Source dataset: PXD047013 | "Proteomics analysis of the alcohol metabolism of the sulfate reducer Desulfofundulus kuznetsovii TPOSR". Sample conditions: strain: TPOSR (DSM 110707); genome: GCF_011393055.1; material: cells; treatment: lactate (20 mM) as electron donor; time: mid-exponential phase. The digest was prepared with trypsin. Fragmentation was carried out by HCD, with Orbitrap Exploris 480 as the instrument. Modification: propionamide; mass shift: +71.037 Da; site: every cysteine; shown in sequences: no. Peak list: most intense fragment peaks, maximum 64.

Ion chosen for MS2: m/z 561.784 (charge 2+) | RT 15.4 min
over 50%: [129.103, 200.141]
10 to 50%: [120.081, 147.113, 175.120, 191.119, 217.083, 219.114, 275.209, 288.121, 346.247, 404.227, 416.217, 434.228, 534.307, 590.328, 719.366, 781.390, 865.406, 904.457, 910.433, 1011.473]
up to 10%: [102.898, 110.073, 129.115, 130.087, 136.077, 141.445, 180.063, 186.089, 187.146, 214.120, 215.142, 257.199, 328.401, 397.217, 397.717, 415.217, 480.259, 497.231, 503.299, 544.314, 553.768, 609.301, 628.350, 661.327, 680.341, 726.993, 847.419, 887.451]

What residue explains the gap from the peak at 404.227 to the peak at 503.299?
The observed gap, 99.072, agrees with the residue mass of valine (V), 99.068.

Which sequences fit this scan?
AFGQESVTQR
Confidence: 99%
Other contenders: none

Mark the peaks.
immonium F (120.081) | immonium R (129.115) | y1 (175.120) | a2 (191.119) | b2 (219.114) | y3 (404.227) | y7-18(2+) (415.217) | SVTQ internal (416.217) | y4 (503.299) | y5 (590.328) | y6 (719.366) | y7 (847.419) | y8 (904.457)

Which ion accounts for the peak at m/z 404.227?
For m/z 404.227, the assignment is y3: the last 3 residues (TQR), charge 1+.

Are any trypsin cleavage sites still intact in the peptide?
The peptide contains none.